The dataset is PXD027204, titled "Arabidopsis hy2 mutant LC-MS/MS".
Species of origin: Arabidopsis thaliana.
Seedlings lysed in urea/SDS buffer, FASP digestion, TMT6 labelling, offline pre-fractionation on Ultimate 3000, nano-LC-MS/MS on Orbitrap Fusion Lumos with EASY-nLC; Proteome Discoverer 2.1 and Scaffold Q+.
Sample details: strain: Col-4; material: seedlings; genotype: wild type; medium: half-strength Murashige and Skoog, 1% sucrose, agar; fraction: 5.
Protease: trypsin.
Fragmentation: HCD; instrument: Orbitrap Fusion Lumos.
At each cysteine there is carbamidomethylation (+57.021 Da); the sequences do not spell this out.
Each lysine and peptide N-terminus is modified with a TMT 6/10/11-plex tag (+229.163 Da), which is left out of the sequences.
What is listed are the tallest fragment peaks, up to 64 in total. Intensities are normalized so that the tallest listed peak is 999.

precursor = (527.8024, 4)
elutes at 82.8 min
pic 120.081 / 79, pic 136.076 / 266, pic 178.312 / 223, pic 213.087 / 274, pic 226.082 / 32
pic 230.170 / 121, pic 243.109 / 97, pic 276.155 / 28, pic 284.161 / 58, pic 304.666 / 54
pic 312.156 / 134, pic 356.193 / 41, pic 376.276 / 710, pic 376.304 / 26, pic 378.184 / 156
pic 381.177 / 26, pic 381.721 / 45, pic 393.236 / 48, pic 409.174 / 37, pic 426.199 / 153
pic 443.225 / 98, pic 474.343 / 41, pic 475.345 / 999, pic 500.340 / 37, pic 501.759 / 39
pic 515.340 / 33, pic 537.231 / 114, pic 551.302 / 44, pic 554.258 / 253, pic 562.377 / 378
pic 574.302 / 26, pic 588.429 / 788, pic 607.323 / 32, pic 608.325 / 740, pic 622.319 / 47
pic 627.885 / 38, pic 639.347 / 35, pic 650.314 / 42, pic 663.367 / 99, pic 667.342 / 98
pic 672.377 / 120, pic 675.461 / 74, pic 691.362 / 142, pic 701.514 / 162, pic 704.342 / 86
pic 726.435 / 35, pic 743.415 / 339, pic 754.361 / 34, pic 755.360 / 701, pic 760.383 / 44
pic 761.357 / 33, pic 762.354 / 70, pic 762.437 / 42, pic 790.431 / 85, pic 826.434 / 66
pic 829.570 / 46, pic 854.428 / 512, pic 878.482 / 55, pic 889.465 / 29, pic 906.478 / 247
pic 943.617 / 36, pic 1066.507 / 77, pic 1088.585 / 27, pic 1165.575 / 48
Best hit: YTGGM(+15.99)VPDVNQIIVK [99%]
Modifications: oxidation on M5 | Elemental formula: C89[13C]8H160N20[15N]2O27S | Theoretical neutral mass: 2107.1753 Da | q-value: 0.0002 | Observed mass: 2107.180 Da | Stretches of unproven order: T2-G3, P7-D8
Peak identities:
pic 120.081 / 79 "?", pic 136.076 / 266 "imm. Y", pic 178.312 / 223 "?", pic 213.087 / 274 "int. PD", pic 226.082 / 32 "?"
pic 230.170 / 121 "whole tag", pic 243.109 / 97 "int. NQ", pic 276.155 / 28 "?", pic 284.161 / 58 "?", pic 304.666 / 54 "?"
pic 312.156 / 134 "int. VPD", pic 356.193 / 41 "int. NQI", pic 376.276 / 710 "y1", pic 376.304 / 26 "?", pic 378.184 / 156 "?"
pic 381.177 / 26 "?", pic 381.721 / 45 "?", pic 393.236 / 48 "b1", pic 409.174 / 37 "?", pic 426.199 / 153 "int. PDVN"
pic 443.225 / 98 "?", pic 474.343 / 41 "?", pic 475.345 / 999 "y2", pic 500.340 / 37 "?", pic 501.759 / 39 "?"
pic 515.340 / 33 "?", pic 537.231 / 114 "?", pic 551.302 / 44 "b3", pic 554.258 / 253 "int. PDVNQ", pic 562.377 / 378 "?"
pic 574.302 / 26 "?", pic 588.429 / 788 "y3", pic 607.323 / 32 "?", pic 608.325 / 740 "b4", pic 622.319 / 47 "?"
pic 627.885 / 38 "y9(2+)", pic 639.347 / 35 "?", pic 650.314 / 42 "?", pic 663.367 / 99 "?", pic 667.342 / 98 "int. PDVNQI"
pic 672.377 / 120 "?", pic 675.461 / 74 "?", pic 691.362 / 142 "b5-CH4SO", pic 701.514 / 162 "y4", pic 704.342 / 86 "?"
pic 726.435 / 35 "?", pic 743.415 / 339 "?", pic 754.361 / 34 "?", pic 755.360 / 701 "b5", pic 760.383 / 44 "?"
pic 761.357 / 33 "?", pic 762.354 / 70 "?", pic 762.437 / 42 "?", pic 790.431 / 85 "b6-CH4SO", pic 826.434 / 66 "a6"
pic 829.570 / 46 "y5", pic 854.428 / 512 "b6", pic 878.482 / 55 "?", pic 889.465 / 29 "?", pic 906.478 / 247 "?"
pic 943.617 / 36 "y6", pic 1066.507 / 77 "b8", pic 1088.585 / 27 "?", pic 1165.575 / 48 "b9"
Probable co-eluting peptide: LVDDAYLSVK, charge 3, m/z 527.65; its peaks: 562.377 -> y3, 672.377 -> b4, 675.461 -> y4, 743.415 -> b5, 906.478 -> b6